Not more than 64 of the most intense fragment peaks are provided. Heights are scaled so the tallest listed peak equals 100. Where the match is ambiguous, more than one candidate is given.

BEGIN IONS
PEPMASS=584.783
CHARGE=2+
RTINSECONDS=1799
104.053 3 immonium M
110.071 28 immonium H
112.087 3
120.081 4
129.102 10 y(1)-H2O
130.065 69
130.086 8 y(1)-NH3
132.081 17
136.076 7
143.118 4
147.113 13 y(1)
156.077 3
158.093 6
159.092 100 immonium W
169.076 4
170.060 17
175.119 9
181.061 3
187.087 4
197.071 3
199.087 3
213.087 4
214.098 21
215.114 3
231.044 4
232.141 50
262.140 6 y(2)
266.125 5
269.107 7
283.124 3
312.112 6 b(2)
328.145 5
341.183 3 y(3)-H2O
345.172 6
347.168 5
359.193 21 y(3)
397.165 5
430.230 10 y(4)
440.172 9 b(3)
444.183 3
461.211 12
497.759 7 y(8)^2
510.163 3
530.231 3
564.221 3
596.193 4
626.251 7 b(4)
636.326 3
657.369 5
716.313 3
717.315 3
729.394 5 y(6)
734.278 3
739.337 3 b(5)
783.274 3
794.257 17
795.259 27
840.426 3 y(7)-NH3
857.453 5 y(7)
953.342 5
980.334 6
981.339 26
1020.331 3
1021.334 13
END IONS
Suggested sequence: [Carbamyl]-MHQWIAPDK [85%]
Elemental formula: C52H77N15O14S; Theoretical neutral mass: 1167.5495 Da; Intensity explained: 37%; Bond coverage: 8 of 8; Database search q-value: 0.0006; Measured neutral mass: 1167.551 Da; Residues the ladder does not order: none

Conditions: Enzymatic digestion was performed using trypsin. The method of fragmentation was HCD.